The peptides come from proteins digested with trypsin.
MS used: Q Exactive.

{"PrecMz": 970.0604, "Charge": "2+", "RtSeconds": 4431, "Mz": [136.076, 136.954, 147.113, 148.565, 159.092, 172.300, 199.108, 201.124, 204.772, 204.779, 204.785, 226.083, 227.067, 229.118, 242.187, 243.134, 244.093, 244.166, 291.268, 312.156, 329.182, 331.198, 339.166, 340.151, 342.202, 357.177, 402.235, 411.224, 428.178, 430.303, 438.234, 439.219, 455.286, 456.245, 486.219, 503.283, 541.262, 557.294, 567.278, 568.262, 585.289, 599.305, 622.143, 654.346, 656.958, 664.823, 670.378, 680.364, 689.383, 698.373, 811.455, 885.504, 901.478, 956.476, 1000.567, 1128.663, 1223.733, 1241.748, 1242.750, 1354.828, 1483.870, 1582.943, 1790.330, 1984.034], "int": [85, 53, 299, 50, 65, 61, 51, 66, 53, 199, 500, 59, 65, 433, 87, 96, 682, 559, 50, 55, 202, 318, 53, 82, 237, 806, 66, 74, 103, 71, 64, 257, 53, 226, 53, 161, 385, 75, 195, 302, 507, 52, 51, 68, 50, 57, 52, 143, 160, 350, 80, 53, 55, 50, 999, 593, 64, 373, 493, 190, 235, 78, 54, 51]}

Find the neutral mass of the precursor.
Neutral mass = 2 × (m/z − 1.00728) = 1938.106 Da.

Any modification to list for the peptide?
No reportable modification.

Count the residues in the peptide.
The peptide has 18 residues.

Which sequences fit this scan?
{"QDIVEIIKPTISVTASPK": "very strong, 99%"}

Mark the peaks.
y1 147.113, y2 244.166, y3 331.198, y4 402.235, y5 503.283, y7 689.383, y10 1000.567, y11 1128.663, y12 1241.748, y13 1354.828, y14 1483.870, y15 1582.943, b2 244.093, b3 357.177, b4 456.245, b5 585.289, b6 698.373, b7 811.455, y9-18 885.504, y12-18 1223.733, b2-18 226.083, b2-17 227.067, b3-18 339.166, b3-17 340.151, b4-18 438.234, b4-17 439.219, b5-18 567.278, b5-17 568.262, b6-18 680.364, a3 329.182, a5 557.294, a6 670.378, internal PT 199.108, internal IS 201.124, internal DI 229.118, internal IK 242.187, internal EI 243.134, internal IVE 342.202, internal IVEI 455.286, y12 iso1 1242.750

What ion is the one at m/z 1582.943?
The ion y15 accounts for m/z 1582.943: the last 15 residues (VEIIKPTISVTASPK), charge 1+.

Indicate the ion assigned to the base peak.
What appears at m/z 1000.567 is y10, namely the last 10 residues (PTISVTASPK), charge 1+.

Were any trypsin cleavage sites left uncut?
None were missed.

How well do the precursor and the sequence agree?
The error is +1.3 ppm, given a calculated m/z of 970.0591.